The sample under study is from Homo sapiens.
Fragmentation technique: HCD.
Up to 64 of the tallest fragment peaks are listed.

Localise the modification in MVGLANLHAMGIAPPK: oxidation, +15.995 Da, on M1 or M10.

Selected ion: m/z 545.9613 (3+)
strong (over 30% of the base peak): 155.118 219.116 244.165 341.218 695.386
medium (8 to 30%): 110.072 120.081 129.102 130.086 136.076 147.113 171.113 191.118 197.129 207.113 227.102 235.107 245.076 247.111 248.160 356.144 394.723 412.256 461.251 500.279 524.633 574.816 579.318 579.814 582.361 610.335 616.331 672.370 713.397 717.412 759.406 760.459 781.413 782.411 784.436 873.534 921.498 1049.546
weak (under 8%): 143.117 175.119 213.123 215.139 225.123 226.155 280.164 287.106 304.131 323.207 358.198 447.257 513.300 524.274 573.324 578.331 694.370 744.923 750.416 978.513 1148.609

It is on M1, making the peptide M[+15.9949]VGLANLHAMGIAPPK. Putting the modification on M1 matches b2 at 247.111, y14²⁺ at 695.386 and y8 at 784.436; putting it on M10 does not.

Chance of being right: 0.99
Annotated peaks:
110.072,imm(H)
129.102,y1-H2O
130.086,y1-NH3
147.113,y1
171.113,y3²⁺
219.116,a2
226.155,y2-H2O
244.165,y2
247.111,b2
304.131,b3
323.207,y3-H2O
341.218,y3
412.256,y4
461.251,y9²⁺
574.816,y11²⁺
582.361,y6
610.335,y12²⁺
695.386,y14²⁺
713.397,y7
744.923,y15²⁺
784.436,y8
921.498,y9